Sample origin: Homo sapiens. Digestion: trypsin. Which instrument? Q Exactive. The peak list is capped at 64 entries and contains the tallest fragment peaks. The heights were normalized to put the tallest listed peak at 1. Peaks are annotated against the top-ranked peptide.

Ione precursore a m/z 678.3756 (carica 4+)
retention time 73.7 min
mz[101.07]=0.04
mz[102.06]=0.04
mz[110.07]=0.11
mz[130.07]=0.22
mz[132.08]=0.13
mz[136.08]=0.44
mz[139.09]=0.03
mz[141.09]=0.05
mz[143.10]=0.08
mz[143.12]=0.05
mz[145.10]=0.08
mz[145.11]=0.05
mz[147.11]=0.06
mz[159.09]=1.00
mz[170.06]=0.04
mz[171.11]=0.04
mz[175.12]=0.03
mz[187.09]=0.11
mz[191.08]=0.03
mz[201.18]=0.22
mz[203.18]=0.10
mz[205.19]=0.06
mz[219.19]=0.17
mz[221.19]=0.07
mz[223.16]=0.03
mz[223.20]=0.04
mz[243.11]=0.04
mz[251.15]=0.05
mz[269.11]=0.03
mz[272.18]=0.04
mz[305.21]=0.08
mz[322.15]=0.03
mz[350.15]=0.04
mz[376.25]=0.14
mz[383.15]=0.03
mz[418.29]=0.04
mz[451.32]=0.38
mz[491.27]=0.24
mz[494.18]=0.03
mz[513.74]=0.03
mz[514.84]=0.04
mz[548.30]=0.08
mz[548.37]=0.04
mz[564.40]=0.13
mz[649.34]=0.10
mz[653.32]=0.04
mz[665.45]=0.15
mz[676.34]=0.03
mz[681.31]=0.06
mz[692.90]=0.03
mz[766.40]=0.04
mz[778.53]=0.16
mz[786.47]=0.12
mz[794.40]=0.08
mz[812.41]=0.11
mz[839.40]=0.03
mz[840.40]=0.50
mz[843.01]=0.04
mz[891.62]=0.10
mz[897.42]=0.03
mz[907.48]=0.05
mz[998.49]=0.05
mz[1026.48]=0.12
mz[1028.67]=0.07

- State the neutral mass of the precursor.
  It is 2709.473 Da, since (m/z − 1.00728) × 4 gives that value.

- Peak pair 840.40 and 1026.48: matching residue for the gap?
  The difference is 186.08, which corresponds to tryptophan (W), residue mass 186.08.

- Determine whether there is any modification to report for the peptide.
  Yes, it bears an iTRAQ 8-plex tag on the N-terminus and an iTRAQ 8-plex tag on K18.

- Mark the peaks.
  101.07: immonium Q; 102.06: immonium E; 110.07: immonium H; 136.08: immonium Y; 143.12: LG-CO internal; 159.09: immonium W; 171.11: LG internal; 223.16: HL-CO internal; 243.11: QN internal; 251.15: HL internal; 269.11: MH internal; 305.21: cleaved tag; 322.15: YW-CO internal; 350.15: YW internal; 376.25: b(1); 383.15: NMH internal; 451.32: y(1); 491.27: b(2); 514.84: y(6)++; 548.30: b(3); 564.40: y(2); 665.45: y(3); 692.90: y(9)-NH3++; 778.53: y(4); 786.47: y(11)++; 812.41: a(5); 840.40: b(5); 843.01: y(12)++; 891.62: y(5); 998.49: a(6); 1026.48: b(6); 1028.67: y(6)

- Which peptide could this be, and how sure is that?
  [iTRAQ8plex]-ADGEYWLGLQNMHLLTLK[iTRAQ8plex]
How sure: 99%
Alternatives: none

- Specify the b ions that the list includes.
  b1, b2, b3, b5 and b6.

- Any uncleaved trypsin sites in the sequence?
  The peptide contains none.

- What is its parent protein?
  Microfibril-associated glycoprotein 4 (MFAP4, P55083), residues 106 to 123.